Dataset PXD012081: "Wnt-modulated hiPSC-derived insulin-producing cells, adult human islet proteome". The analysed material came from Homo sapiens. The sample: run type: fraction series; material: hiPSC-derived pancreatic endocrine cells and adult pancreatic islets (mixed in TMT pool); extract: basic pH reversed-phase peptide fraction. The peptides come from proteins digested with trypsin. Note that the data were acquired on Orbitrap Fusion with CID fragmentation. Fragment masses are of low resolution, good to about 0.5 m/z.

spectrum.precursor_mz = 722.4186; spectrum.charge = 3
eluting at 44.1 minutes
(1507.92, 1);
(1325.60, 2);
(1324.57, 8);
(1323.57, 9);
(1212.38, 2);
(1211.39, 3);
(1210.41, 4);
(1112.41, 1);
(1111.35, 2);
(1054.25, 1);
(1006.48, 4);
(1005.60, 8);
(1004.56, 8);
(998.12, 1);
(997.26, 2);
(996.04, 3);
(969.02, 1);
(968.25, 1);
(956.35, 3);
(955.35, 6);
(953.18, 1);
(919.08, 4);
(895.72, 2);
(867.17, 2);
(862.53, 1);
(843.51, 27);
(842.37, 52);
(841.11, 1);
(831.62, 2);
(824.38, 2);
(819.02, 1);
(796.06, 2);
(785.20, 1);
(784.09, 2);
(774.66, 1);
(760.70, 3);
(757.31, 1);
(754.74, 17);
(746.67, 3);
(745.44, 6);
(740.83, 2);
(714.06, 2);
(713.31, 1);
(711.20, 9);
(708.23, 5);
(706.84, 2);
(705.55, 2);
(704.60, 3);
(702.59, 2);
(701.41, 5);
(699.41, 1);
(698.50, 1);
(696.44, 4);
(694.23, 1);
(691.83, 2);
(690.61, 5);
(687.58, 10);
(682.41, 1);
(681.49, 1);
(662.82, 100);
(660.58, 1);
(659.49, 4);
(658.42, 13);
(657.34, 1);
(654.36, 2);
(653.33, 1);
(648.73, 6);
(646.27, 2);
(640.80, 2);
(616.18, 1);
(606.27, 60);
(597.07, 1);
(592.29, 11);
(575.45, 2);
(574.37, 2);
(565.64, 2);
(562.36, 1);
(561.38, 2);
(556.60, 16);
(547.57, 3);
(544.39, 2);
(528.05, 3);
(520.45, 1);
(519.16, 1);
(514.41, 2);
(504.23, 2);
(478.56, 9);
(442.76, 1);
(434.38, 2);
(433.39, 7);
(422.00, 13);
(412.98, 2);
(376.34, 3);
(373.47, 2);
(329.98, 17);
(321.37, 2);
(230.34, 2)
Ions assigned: 376.34 is y1 +K(+229.16), 433.39 is y2 +G, 561.38 is y3 +Q, 658.42 is y4 +P, 329.98 is y4++, 745.44 is y5 +S, 842.37 is y6 +P, 422.00 is y6++, 955.35 is y7 +L, 478.56 is y7++, 606.27 is b11++, 1323.57 is b12 +L, 662.82 is b12++, 711.20 is b13++ +P, 754.74 is b14++ +S, 867.17 is b16++ +PQ, 895.72 is b17++ +G, 556.60 is y9++ or b10++, 434.38 is y2 iso1, 562.36 is y3 iso1, 659.49 is y4 iso1, 843.51 is y6 iso1, 956.35 is y7 iso1, 1324.57 is b12 iso1
Suggested sequence: (+229.16)-RGAPSSPATGVLPSPQGK(+229.16) (confidence 0.99)
Mods: a TMT 6/10/11-plex tag on the N-terminus and a TMT 6/10/11-plex tag on K18
Chemical formula: C89[13C]8H163N25[15N]2O28
Calculated monoisotopic mass: 2164.2370 Da
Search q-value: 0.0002
From protein: Nucleoporin NUP188 (NUP188, Q5SRE5)
Taxon: Homo sapiens
Observed mass: 2164.234 Da
Residues whose order the peaks leave open: R1-V11